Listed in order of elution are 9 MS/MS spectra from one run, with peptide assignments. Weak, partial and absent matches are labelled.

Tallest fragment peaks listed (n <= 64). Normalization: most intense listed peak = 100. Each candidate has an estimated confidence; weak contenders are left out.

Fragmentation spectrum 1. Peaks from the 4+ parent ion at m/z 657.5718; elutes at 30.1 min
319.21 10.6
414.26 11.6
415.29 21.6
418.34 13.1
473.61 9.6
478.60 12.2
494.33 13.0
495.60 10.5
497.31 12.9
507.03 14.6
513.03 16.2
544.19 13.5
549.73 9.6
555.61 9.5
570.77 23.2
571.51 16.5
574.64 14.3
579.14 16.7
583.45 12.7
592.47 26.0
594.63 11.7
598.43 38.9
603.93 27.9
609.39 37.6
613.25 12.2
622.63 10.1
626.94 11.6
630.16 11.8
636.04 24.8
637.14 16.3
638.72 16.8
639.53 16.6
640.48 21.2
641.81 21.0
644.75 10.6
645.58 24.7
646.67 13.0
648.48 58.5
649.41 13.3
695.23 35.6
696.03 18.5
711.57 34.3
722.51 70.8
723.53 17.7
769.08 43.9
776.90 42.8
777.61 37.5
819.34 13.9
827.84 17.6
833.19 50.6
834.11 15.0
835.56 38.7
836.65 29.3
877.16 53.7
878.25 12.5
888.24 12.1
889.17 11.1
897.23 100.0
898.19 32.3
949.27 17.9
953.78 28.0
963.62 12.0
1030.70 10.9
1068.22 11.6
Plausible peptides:
#1 [+26.0157]-RGMM[+15.9949]TTVHSYTNDQQILDLPHK [low, 40%]
#2 [+26.0157]-RGM[+15.9949]MTTVHSYTNDQQILDLPHK [very low, 30%]
#3 something unlisted [very low, 30%]
Positional isomers that this scan does not fully resolve.
Neutral mass: 2626.258 Da
Peak identities for the first candidate:
319.21 10.6 = none
414.26 11.6 = none
415.29 21.6 = none
418.34 13.1 = none
473.61 9.6 = none
478.60 12.2 = none
494.33 13.0 = y4
495.60 10.5 = none
497.31 12.9 = none
507.03 14.6 = none
513.03 16.2 = none
544.19 13.5 = none
549.73 9.6 = none
555.61 9.5 = none
570.77 23.2 = none
571.51 16.5 = none
574.64 14.3 = none
579.14 16.7 = none
583.45 12.7 = none
592.47 26.0 = none
594.63 11.7 = none
598.43 38.9 = b15³⁺
603.93 27.9 = none
609.39 37.6 = y5
613.25 12.2 = none
622.63 10.1 = none
626.94 11.6 = none
630.16 11.8 = none
636.04 24.8 = none
637.14 16.3 = none
638.72 16.8 = none
639.53 16.6 = none
640.48 21.2 = none
641.81 21.0 = none
644.75 10.6 = none
645.58 24.7 = none
646.67 13.0 = none
648.48 58.5 = none
649.41 13.3 = none
695.23 35.6 = none
696.03 18.5 = none
711.57 34.3 = y12²⁺ or b12²⁺
722.51 70.8 = y6
723.53 17.7 = y6 isotope
769.08 43.9 = b13²⁺
776.90 42.8 = none
777.61 37.5 = none
819.34 13.9 = b7
827.84 17.6 = none
833.19 50.6 = b14²⁺
834.11 15.0 = none
835.56 38.7 = y7
836.65 29.3 = none
877.16 53.7 = none
878.25 12.5 = none
888.24 12.1 = none
889.17 11.1 = none
897.23 100.0 = b15²⁺
898.19 32.3 = none
949.27 17.9 = none
953.78 28.0 = b16²⁺
963.62 12.0 = y8
1030.70 10.9 = none
1068.22 11.6 = none

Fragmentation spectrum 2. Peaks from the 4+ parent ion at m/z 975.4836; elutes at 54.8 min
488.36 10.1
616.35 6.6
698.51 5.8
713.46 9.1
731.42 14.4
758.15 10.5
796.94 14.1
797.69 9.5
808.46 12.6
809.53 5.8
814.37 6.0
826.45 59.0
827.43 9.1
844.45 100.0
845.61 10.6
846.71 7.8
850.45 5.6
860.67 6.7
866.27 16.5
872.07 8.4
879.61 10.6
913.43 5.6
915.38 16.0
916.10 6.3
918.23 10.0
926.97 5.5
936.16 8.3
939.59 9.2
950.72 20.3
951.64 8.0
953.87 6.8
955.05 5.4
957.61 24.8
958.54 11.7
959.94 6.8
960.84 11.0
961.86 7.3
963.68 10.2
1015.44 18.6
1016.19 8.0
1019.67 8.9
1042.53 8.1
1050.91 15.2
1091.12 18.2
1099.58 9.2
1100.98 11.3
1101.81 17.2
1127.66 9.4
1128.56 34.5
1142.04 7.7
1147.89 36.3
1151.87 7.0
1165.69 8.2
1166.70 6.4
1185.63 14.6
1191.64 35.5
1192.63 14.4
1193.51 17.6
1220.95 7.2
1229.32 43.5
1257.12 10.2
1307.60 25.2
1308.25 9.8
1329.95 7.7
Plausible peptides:
#1 SQLMGIITRLQSLQETAEAANEPM[+15.9949]QRYFEVN[+0.9840]GEK [medium, 65%]
#2 SQLMGIITRLQSLQETAEAANEPM[+15.9949]Q[+0.9840]RYFEVNGEK [very low, 10%]
#3 something unlisted [very low, 25%]
Positional isomers that this scan does not fully resolve.
Neutral mass: 3897.905 Da
Peak identities for the first candidate:
488.36 10.1 = none
616.35 6.6 = none
698.51 5.8 = none
713.46 9.1 = none
731.42 14.4 = none
758.15 10.5 = none
796.94 14.1 = none
797.69 9.5 = none
808.46 12.6 = none
809.53 5.8 = none
814.37 6.0 = none
826.45 59.0 = b8-H2O
827.43 9.1 = none
844.45 100.0 = b8
845.61 10.6 = b8 isotope
846.71 7.8 = none
850.45 5.6 = none
860.67 6.7 = none
866.27 16.5 = none
872.07 8.4 = none
879.61 10.6 = y14²⁺
913.43 5.6 = none
915.38 16.0 = none
916.10 6.3 = none
918.23 10.0 = none
926.97 5.5 = b17-H2O²⁺
936.16 8.3 = b17²⁺
939.59 9.2 = none
950.72 20.3 = y16²⁺
951.64 8.0 = none
953.87 6.8 = none
955.05 5.4 = none
957.61 24.8 = none
958.54 11.7 = none
959.94 6.8 = none
960.84 11.0 = none
961.86 7.3 = none
963.68 10.2 = none
1015.44 18.6 = y17²⁺
1016.19 8.0 = none
1019.67 8.9 = none
1042.53 8.1 = none
1050.91 15.2 = y18²⁺
1091.12 18.2 = none
1099.58 9.2 = none
1100.98 11.3 = y19²⁺
1101.81 17.2 = none
1127.66 9.4 = none
1128.56 34.5 = b21²⁺ or y29³⁺
1142.04 7.7 = none
1147.89 36.3 = none
1151.87 7.0 = none
1165.69 8.2 = y20²⁺
1166.70 6.4 = none
1185.63 14.6 = none
1191.64 35.5 = none
1192.63 14.4 = none
1193.51 17.6 = b22²⁺
1220.95 7.2 = none
1229.32 43.5 = y21²⁺
1257.12 10.2 = none
1307.60 25.2 = none
1308.25 9.8 = none
1329.95 7.7 = y23²⁺

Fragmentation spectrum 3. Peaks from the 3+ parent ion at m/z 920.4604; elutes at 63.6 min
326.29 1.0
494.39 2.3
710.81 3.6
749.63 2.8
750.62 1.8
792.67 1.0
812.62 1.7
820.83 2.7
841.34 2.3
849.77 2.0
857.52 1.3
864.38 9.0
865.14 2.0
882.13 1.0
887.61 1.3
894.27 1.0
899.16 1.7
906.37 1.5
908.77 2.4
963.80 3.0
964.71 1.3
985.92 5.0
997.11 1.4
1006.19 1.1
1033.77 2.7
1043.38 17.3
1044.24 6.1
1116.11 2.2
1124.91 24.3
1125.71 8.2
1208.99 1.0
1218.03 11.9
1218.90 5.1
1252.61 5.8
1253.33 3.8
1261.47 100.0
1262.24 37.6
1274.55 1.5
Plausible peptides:
#1 [+26.0157]-VISWYDNESGYSNRVVDLAAYIAK [medium, 80%]
#2 something unlisted [very low, 20%]
Neutral mass: 2758.359 Da
Peak identities:
326.29 1.0 = none
494.39 2.3 = none
710.81 3.6 = y13²⁺
749.63 2.8 = y7
750.62 1.8 = none
792.67 1.0 = none
812.62 1.7 = none
820.83 2.7 = y15²⁺
841.34 2.3 = none
849.77 2.0 = b14²⁺
857.52 1.3 = none
864.38 9.0 = y16²⁺
865.14 2.0 = none
882.13 1.0 = none
887.61 1.3 = none
894.27 1.0 = none
899.16 1.7 = none
906.37 1.5 = none
908.77 2.4 = none
963.80 3.0 = y9
964.71 1.3 = y9 isotope
985.92 5.0 = y18²⁺
997.11 1.4 = none
1006.19 1.1 = none
1033.77 2.7 = b8
1043.38 17.3 = y19²⁺
1044.24 6.1 = none
1116.11 2.2 = none
1124.91 24.3 = y20²⁺ or b20-H2O²⁺
1125.71 8.2 = none
1208.99 1.0 = none
1218.03 11.9 = y21²⁺
1218.90 5.1 = none
1252.61 5.8 = none
1253.33 3.8 = none
1261.47 100.0 = y22²⁺
1262.24 37.6 = none
1274.55 1.5 = none

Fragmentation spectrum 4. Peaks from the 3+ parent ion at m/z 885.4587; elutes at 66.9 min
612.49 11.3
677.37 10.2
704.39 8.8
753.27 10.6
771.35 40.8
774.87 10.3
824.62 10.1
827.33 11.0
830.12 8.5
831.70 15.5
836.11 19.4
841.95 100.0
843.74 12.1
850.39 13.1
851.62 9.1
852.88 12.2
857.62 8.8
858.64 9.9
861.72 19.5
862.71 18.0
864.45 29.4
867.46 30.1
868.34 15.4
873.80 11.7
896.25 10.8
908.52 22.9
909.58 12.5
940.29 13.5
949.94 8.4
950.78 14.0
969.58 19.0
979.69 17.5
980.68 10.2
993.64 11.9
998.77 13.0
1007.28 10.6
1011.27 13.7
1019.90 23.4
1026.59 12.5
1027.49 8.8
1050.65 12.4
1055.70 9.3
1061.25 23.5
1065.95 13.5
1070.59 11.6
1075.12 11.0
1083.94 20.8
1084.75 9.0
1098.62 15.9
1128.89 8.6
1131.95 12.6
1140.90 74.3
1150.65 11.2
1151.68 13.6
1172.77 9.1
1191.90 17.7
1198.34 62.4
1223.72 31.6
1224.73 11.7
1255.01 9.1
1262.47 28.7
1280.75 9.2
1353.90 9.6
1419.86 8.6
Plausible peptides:
#1 [+26.0157]-VFVNM[+15.9949]FGRETPVELEFTQIDKL [fairly high, 85%]
#2 something unlisted [very low, 15%]
Modifications: an acetaldehyde adduct on the N-terminus and oxidation on M5
Calculated mass: 2653.3462 Da
Share of listed intensity explained: 42%
Backbone bonds with an ion: 10 of 21
Neutral mass: 2653.354 Da
Peak identities:
612.49 11.3 = b10²⁺
677.37 10.2 = none
704.39 8.8 = none
753.27 10.6 = none
771.35 40.8 = none
774.87 10.3 = b13²⁺
824.62 10.1 = none
827.33 11.0 = none
830.12 8.5 = none
831.70 15.5 = y14²⁺ or b14²⁺
836.11 19.4 = none
841.95 100.0 = b21³⁺
843.74 12.1 = none
850.39 13.1 = none
851.62 9.1 = none
852.88 12.2 = none
857.62 8.8 = none
858.64 9.9 = none
861.72 19.5 = none
862.71 18.0 = none
864.45 29.4 = y7
867.46 30.1 = none
868.34 15.4 = none
873.80 11.7 = none
896.25 10.8 = b15²⁺
908.52 22.9 = none
909.58 12.5 = none
940.29 13.5 = none
949.94 8.4 = none
950.78 14.0 = none
969.58 19.0 = b16²⁺
979.69 17.5 = none
980.68 10.2 = none
993.64 11.9 = y8 or b8
998.77 13.0 = none
1007.28 10.6 = none
1011.27 13.7 = none
1019.90 23.4 = none
1026.59 12.5 = none
1027.49 8.8 = none
1050.65 12.4 = none
1055.70 9.3 = none
1061.25 23.5 = none
1065.95 13.5 = none
1070.59 11.6 = none
1075.12 11.0 = none
1083.94 20.8 = b18²⁺
1084.75 9.0 = none
1098.62 15.9 = none
1128.89 8.6 = none
1131.95 12.6 = none
1140.90 74.3 = b19²⁺
1150.65 11.2 = none
1151.68 13.6 = none
1172.77 9.1 = none
1191.90 17.7 = y20²⁺
1198.34 62.4 = b20²⁺
1223.72 31.6 = b10
1224.73 11.7 = b10 isotope
1255.01 9.1 = none
1262.47 28.7 = b21²⁺
1280.75 9.2 = none
1353.90 9.6 = none
1419.86 8.6 = b12

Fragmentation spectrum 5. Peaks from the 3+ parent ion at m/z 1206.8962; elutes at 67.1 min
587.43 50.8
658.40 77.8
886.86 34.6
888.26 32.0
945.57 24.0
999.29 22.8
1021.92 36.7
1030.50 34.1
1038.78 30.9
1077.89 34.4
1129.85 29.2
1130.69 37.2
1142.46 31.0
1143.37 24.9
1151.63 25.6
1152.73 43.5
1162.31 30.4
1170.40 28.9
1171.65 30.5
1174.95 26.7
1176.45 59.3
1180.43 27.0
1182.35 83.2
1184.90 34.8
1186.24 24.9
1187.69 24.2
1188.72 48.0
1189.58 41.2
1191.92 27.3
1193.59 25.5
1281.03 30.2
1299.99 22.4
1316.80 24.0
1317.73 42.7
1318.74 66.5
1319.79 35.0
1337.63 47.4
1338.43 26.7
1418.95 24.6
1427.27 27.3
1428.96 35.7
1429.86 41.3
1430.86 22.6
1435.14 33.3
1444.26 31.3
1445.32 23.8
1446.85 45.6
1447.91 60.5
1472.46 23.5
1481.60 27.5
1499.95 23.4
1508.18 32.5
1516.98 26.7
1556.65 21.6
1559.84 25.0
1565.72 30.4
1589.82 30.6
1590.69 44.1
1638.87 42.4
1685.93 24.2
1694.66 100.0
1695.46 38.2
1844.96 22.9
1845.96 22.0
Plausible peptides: no reliable match
Neutral mass: 3617.667 Da

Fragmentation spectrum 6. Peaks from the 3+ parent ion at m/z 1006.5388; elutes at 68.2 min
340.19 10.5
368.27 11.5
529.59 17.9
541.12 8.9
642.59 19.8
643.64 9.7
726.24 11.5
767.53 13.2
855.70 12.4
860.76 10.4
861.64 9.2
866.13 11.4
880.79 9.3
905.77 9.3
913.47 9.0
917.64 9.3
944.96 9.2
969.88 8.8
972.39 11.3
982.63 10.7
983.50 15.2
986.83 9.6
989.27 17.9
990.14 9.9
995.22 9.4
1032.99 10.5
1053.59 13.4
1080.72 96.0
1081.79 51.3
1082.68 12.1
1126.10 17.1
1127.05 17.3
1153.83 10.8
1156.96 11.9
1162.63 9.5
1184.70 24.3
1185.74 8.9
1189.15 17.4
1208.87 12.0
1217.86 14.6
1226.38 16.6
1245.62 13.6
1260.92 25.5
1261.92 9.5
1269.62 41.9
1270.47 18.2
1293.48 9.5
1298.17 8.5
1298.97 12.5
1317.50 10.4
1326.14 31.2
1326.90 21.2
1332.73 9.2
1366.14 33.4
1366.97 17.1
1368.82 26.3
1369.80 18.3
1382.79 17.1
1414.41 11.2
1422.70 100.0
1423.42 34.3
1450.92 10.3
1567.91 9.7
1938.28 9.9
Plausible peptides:
#1 [+26.0157]-NNILSQASQAMLAQANQQPQNVLQLLR [fairly high, 85%]
#2 something unlisted [very low, 15%]
Modifications: an acetaldehyde adduct on the N-terminus
Calculated mass: 3016.5876 Da
Share of listed intensity explained: 58%
Backbone bonds with an ion: 15 of 26
Neutral mass: 3016.595 Da
Peak identities:
340.19 10.5 = none
368.27 11.5 = b3
529.59 17.9 = y4
541.12 8.9 = y9²⁺
642.59 19.8 = y5
643.64 9.7 = y5 isotope
726.24 11.5 = y12²⁺
767.53 13.2 = b7
855.70 12.4 = y7
860.76 10.4 = none
861.64 9.2 = none
866.13 11.4 = none
880.79 9.3 = none
905.77 9.3 = b17²⁺
913.47 9.0 = none
917.64 9.3 = y16²⁺
944.96 9.2 = none
969.88 8.8 = b18²⁺
972.39 11.3 = none
982.63 10.7 = b9
983.50 15.2 = none
986.83 9.6 = none
989.27 17.9 = none
990.14 9.9 = none
995.22 9.4 = none
1032.99 10.5 = none
1053.59 13.4 = b10
1080.72 96.0 = y9
1081.79 51.3 = y9 isotope
1082.68 12.1 = none
1126.10 17.1 = y20²⁺
1127.05 17.3 = none
1153.83 10.8 = none
1156.96 11.9 = none
1162.63 9.5 = none
1184.70 24.3 = b11
1185.74 8.9 = b11 isotope
1189.15 17.4 = none
1208.87 12.0 = y10
1217.86 14.6 = none
1226.38 16.6 = none
1245.62 13.6 = b23²⁺
1260.92 25.5 = none
1261.92 9.5 = none
1269.62 41.9 = y23²⁺
1270.47 18.2 = none
1293.48 9.5 = none
1298.17 8.5 = none
1298.97 12.5 = none
1317.50 10.4 = none
1326.14 31.2 = y24²⁺
1326.90 21.2 = none
1332.73 9.2 = none
1366.14 33.4 = b25²⁺
1366.97 17.1 = none
1368.82 26.3 = b13
1369.80 18.3 = b13 isotope
1382.79 17.1 = none
1414.41 11.2 = none
1422.70 100.0 = b26²⁺
1423.42 34.3 = none
1450.92 10.3 = y12
1567.91 9.7 = b15
1938.28 9.9 = none

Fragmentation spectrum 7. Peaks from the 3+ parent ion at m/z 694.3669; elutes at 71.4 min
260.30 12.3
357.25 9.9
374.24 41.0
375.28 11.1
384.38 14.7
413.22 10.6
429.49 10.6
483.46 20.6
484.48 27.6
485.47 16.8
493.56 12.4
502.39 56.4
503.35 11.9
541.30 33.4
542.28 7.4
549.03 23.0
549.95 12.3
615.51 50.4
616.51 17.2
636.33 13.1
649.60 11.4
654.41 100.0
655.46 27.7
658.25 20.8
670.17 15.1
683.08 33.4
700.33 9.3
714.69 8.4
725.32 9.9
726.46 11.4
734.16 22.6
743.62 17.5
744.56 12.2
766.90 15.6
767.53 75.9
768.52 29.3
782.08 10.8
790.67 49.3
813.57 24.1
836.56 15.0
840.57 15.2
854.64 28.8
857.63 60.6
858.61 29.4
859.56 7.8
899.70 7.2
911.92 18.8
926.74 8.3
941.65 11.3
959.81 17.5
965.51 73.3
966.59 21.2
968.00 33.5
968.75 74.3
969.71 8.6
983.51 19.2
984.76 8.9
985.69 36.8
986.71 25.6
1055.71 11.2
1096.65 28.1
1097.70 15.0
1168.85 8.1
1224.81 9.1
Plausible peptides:
#1 [+26.0157]-EGAEQIISEIQNQLQNLK [fairly high, 85%]
#2 something unlisted [very low, 15%]
Modifications: an acetaldehyde adduct on the N-terminus
Calculated mass: 2080.0800 Da
Share of listed intensity explained: 74%
Backbone bonds with an ion: 14 of 17
Neutral mass: 2080.079 Da
Peak identities:
260.30 12.3 = y2
357.25 9.9 = none
374.24 41.0 = y3
375.28 11.1 = y3 isotope
384.38 14.7 = none
413.22 10.6 = b4
429.49 10.6 = y7²⁺
483.46 20.6 = b9-H2O²⁺
484.48 27.6 = none
485.47 16.8 = none
493.56 12.4 = y8²⁺
502.39 56.4 = y4
503.35 11.9 = y4 isotope
541.30 33.4 = b5
542.28 7.4 = b5 isotope
549.03 23.0 = b10²⁺
549.95 12.3 = none
615.51 50.4 = y5
616.51 17.2 = y5 isotope
636.33 13.1 = b6-H2O
649.60 11.4 = none
654.41 100.0 = b6
655.46 27.7 = b6 isotope
658.25 20.8 = y11²⁺
670.17 15.1 = b12²⁺
683.08 33.4 = none
700.33 9.3 = none
714.69 8.4 = y12²⁺
725.32 9.9 = none
726.46 11.4 = none
734.16 22.6 = b13²⁺
743.62 17.5 = y6
744.56 12.2 = none
766.90 15.6 = none
767.53 75.9 = b7
768.52 29.3 = b7 isotope
782.08 10.8 = none
790.67 49.3 = b14²⁺
813.57 24.1 = none
836.56 15.0 = b8-H2O
840.57 15.2 = y7-NH3
854.64 28.8 = b15²⁺ or b8
857.63 60.6 = y7
858.61 29.4 = y7 isotope
859.56 7.8 = none
899.70 7.2 = y15²⁺
911.92 18.8 = none
926.74 8.3 = none
941.65 11.3 = none
959.81 17.5 = none
965.51 73.3 = b9-H2O
966.59 21.2 = b9-H2O isotope
968.00 33.5 = b17²⁺
968.75 74.3 = none
969.71 8.6 = none
983.51 19.2 = b9
984.76 8.9 = none
985.69 36.8 = y8
986.71 25.6 = y8 isotope
1055.71 11.2 = none
1096.65 28.1 = b10
1097.70 15.0 = b10 isotope
1168.85 8.1 = none
1224.81 9.1 = b11

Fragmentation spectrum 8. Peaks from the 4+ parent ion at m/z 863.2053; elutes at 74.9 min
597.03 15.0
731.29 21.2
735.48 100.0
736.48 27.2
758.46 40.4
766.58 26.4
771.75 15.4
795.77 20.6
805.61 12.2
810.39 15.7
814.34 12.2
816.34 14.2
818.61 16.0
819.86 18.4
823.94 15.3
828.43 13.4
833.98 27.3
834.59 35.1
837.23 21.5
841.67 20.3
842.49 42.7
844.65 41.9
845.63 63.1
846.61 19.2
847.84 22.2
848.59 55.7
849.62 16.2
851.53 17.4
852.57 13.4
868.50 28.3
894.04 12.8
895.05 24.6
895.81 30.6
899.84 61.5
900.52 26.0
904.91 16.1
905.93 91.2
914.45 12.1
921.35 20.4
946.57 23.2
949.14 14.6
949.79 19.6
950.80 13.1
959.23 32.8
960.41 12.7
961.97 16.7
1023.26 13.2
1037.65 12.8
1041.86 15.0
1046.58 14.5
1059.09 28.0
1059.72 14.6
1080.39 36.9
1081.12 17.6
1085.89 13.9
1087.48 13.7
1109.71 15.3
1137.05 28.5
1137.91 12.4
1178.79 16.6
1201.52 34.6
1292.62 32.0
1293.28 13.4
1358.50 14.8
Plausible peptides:
#1 RTDVLESRIYNIASAVQGGQ[+0.9840]IEVTIPEYAGAK [low, 40%]
#2 RTDVLESRIYN[+0.9840]IASAVQGGQIEVTIPEYAGAK [very low, 15%]
#3 RTDVLESRIYNIASAVQ[+0.9840]GGQIEVTIPEYAGAK [very low, 10%]
#4 R[+0.9840]TDVLESRIYNIASAVQGGQIEVTIPEYAGAK [very low, 5%]
#5 something unlisted [very low, 30%]
Positional isomers that this scan does not fully resolve.
Neutral mass: 3448.792 Da
Peak identities for the first candidate:
597.03 15.0 = none
731.29 21.2 = none
735.48 100.0 = y7
736.48 27.2 = y7 isotope
758.46 40.4 = b21³⁺
766.58 26.4 = b13²⁺
771.75 15.4 = none
795.77 20.6 = none
805.61 12.2 = none
810.39 15.7 = none
814.34 12.2 = none
816.34 14.2 = none
818.61 16.0 = none
819.86 18.4 = none
823.94 15.3 = none
828.43 13.4 = none
833.98 27.3 = none
834.59 35.1 = b23³⁺
837.23 21.5 = none
841.67 20.3 = none
842.49 42.7 = none
844.65 41.9 = none
845.63 63.1 = b15²⁺
846.61 19.2 = none
847.84 22.2 = none
848.59 55.7 = y8
849.62 16.2 = y8 isotope
851.53 17.4 = none
852.57 13.4 = none
868.50 28.3 = none
894.04 12.8 = none
895.05 24.6 = b16²⁺
895.81 30.6 = none
899.84 61.5 = none
900.52 26.0 = none
904.91 16.1 = none
905.93 91.2 = b25³⁺
914.45 12.1 = none
921.35 20.4 = none
946.57 23.2 = none
949.14 14.6 = none
949.79 19.6 = none
950.80 13.1 = none
959.23 32.8 = b17²⁺
960.41 12.7 = none
961.97 16.7 = none
1023.26 13.2 = none
1037.65 12.8 = none
1041.86 15.0 = none
1046.58 14.5 = none
1059.09 28.0 = none
1059.72 14.6 = none
1080.39 36.9 = b20²⁺
1081.12 17.6 = none
1085.89 13.9 = none
1087.48 13.7 = none
1109.71 15.3 = none
1137.05 28.5 = b21²⁺
1137.91 12.4 = none
1178.79 16.6 = none
1201.52 34.6 = b22²⁺
1292.62 32.0 = none
1293.28 13.4 = none
1358.50 14.8 = b25²⁺

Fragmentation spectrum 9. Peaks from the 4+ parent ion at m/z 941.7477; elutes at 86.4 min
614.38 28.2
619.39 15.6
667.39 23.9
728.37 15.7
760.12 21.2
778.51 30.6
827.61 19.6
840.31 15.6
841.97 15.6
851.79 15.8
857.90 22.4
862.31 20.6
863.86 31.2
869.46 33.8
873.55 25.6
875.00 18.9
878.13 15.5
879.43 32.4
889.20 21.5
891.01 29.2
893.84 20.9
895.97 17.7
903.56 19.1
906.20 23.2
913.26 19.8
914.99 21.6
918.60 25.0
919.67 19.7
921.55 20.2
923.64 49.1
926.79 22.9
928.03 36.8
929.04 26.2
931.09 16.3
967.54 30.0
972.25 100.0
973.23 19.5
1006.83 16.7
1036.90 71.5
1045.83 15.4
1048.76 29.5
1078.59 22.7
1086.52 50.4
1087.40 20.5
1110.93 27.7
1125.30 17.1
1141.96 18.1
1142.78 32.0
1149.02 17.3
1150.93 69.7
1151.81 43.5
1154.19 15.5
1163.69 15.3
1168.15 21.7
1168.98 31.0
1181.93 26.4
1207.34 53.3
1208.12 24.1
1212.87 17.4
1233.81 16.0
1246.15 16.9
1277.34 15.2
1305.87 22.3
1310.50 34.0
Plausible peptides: no peptide assigned
Neutral mass: 3762.962 Da

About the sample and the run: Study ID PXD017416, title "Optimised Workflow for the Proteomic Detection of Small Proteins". This one is from Bacillus subtilis subsp. subtilis str. 168. Conditions of this sample: strain: 168 trp+; material: cells (intracellular proteins); extract: Lys-C digest; method: LTQ Orbitrap Elite, CID. Tandem mass spectra were obtained by CID. Expect fragment mass errors of up to 0.5 m/z.